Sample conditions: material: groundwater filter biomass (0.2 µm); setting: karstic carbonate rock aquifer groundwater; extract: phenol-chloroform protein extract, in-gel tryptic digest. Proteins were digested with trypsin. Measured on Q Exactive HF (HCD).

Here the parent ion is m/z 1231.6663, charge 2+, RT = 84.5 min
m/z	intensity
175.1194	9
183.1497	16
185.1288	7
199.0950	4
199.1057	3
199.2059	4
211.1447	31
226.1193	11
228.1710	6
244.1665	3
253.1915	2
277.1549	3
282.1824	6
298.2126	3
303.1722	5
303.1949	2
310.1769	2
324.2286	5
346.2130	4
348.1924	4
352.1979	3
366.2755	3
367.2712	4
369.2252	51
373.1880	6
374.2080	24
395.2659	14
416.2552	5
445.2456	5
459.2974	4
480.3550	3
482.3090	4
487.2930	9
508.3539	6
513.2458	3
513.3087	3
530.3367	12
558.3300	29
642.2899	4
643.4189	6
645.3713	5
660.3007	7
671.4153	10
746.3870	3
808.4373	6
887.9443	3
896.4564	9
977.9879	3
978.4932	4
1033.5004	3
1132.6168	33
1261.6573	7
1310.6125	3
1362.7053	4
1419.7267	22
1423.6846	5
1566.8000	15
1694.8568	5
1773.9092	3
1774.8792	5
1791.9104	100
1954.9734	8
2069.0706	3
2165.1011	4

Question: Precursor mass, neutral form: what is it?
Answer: Evaluating 2 × (m/z − 1.00728) gives 2461.318 Da.

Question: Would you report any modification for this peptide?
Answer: No modifications to list.

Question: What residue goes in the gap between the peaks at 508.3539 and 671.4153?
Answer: Here the gap is 163.0614, a match for tyrosine (Y) with its residue mass of 163.0633.

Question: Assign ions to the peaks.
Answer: 175.1194 = y1 | 369.2252 = y3 | 482.3090 = y4 | 645.3713 = y5 | 808.4373 = y6 | 1132.6168 = y9 | 1261.6573 = y10 | 1362.7053 = y11 | 1419.7267 = y12 | 1566.8000 = y13 | 1694.8568 = y14 | 1791.9104 = y15 | 896.4564 = y15 2+ | 1954.9734 = y16 | 977.9879 = y16 2+ | 2165.1011 = y18 | 185.1288 = b2 | 298.2126 = b3 | 395.2659 = b4 | 508.3539 = b5 | 671.4153 = b6 | 352.1979 = y3-NH3 | 1773.9092 = y15-H2O | 1774.8792 = y15-NH3 | 887.9443 = y15-NH3 2+ | 367.2712 = a4 | 480.3550 = a5 | 643.4189 = a6 | 183.1497 = internal LP-CO | 211.1447 = internal LP | 226.1193 = internal PQ | 277.1549 = internal LY | 282.1824 = internal ALP | 324.2286 = internal LPL | 373.1880 = internal PQF | 374.2080 = internal PLY | 487.2930 = internal LPLY | 660.3007 = internal PQFGTE | 746.3870 = internal PLYPQF | 978.4932 = y16 2+ M+1

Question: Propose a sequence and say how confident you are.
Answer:
#1 LALPLYPQFGTEPNIYYIPPR, near certain, 99%

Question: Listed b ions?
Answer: b2, b3, b4, b5 and b6.

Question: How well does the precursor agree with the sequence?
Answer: Calculated m/z 1231.6596 implies an error of +5.5 ppm.

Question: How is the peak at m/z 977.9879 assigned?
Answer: m/z 977.9879 is y16 2+: the last 16 residues (YPQFGTEPNIYYIPPR), charge 2+.